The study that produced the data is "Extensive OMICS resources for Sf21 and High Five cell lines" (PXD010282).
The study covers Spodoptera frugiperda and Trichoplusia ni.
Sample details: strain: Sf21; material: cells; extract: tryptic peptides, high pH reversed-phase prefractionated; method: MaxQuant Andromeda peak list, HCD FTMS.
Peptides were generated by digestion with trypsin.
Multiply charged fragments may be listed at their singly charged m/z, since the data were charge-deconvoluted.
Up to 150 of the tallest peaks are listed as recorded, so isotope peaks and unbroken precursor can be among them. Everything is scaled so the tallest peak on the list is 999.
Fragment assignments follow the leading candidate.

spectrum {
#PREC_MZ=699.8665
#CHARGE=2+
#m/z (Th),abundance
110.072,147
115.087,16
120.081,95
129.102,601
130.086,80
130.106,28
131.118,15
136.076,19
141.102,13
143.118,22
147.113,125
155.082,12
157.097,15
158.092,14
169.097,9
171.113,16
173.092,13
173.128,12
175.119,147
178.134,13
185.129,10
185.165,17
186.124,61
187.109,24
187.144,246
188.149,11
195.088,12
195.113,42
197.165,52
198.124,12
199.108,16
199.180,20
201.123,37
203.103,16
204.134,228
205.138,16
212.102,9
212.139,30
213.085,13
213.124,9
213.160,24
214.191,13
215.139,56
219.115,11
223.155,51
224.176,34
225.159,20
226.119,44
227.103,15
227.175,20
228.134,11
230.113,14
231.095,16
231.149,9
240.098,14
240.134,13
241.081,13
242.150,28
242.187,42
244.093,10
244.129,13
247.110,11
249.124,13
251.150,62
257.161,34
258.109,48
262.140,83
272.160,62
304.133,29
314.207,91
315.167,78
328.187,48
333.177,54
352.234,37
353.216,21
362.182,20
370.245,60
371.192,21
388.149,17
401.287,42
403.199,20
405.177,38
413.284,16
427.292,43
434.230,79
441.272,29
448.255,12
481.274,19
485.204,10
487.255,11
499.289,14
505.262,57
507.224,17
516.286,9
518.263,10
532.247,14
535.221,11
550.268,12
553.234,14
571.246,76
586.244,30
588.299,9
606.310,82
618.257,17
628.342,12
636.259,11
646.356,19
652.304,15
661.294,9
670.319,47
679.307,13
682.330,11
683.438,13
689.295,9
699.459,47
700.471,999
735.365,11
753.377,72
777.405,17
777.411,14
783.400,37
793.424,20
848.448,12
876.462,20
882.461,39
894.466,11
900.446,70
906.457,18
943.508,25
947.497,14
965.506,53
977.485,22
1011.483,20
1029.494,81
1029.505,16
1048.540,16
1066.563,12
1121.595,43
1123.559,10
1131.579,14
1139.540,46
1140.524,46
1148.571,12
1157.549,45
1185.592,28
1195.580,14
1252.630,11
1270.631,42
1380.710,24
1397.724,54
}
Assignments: 147.11: y1 +K, 204.13: y2 +G, 333.18: y3 +E, 505.26: y5 +AT, 606.31: y6 +T, 753.38: y7 +F, 900.45: y8 +F, 1029.49: y9 +E, 1157.55: y10 +Q, 1270.63: y11 +L, 242.19: b2 +KL, 370.25: b3 +Q, 499.29: b4 +E, 646.36: b5 +F, 793.42: b6 +F, 894.47: b7 +T, 965.51: b8 +A, 1066.56: b9 +T, 1252.63: b11 +EG, 129.10: y1-H2O, 130.09: y1-NH3, 186.12: y2-H2O, 187.11: y2-NH3, 315.17: y3-H2O, 487.26: y5-H2O, 588.30: y6-H2O, 735.37: y7-H2O, 1011.48: y9-H2O, 1139.54: y10-H2O, 1140.52: y10-NH3, 224.18: b2-H2O, 225.16: b2-NH3, 352.23: b3-H2O, 353.22: b3-NH3, 481.27: b4-H2O, 628.34: b5-H2O, 876.46: b7-H2O, 947.50: b8-H2O, 1048.54: b9-H2O, 214.19: a2, 371.19: int LQE, 405.18: int QEF, 518.26: int LQEF, 120.08: imm. F, 130.11: y1-H2O+i, 205.14: y2+i
Putative peptide: KLQEFFTATEGK 99%
Modifications: none
Elemental formula: C64H99N15O20
Bond coverage: 11 of 11
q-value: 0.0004
Source protein: 5'-deoxynucleotidase HDDC2 (LOC118272823, A0A2H1VYV3)
Organism: Spodoptera frugiperda
Stretches of unproven order: none